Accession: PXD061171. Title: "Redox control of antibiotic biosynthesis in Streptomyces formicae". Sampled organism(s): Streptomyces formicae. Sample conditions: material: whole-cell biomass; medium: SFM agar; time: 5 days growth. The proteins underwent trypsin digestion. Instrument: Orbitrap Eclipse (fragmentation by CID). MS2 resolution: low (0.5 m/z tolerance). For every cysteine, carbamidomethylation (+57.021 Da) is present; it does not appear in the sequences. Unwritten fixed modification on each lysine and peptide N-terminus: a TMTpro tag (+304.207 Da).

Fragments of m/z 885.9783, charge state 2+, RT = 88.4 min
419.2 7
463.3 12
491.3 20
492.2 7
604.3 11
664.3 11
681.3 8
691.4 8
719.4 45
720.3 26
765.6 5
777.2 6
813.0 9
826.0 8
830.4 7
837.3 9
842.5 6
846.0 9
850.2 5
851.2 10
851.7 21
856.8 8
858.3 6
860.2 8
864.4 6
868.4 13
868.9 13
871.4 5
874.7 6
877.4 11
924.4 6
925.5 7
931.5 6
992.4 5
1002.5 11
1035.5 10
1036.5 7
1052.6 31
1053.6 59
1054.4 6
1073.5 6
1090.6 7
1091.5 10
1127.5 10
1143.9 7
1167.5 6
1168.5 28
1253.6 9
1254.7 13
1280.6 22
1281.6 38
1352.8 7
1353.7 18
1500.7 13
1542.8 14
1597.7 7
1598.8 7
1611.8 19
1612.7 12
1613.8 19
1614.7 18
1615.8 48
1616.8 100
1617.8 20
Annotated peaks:
y3 +FPR: 419.2
y5 +YV: 681.3
y8 +GSV: 924.4
y9 +Q: 1052.6
y10 +D: 1167.5
y11 +L: 1280.6
b1 +W: 491.3
b2 +L: 604.3
b3 +D: 719.4
b7: 1090.6
b8 +Y: 1253.6
b9 +V: 1352.8
y5-NH3: 664.3
y9-NH3: 1035.5
b4-NH3: 830.4
b7-NH3: 1073.5
a1: 463.3
a3: 691.4
b1 isotope: 492.2
b3 isotope: 720.3
y9-NH3 isotope: 1036.5
Proposed peptides:
- WLDQGSVYVFPR [99%]
Molecular formula: C78[13C]7H124N18[15N]2O21
Taxon: Streptomyces formicae
Precursor neutral mass: 1769.942 Da
Residues the ladder does not order: G5-V7, F10-R12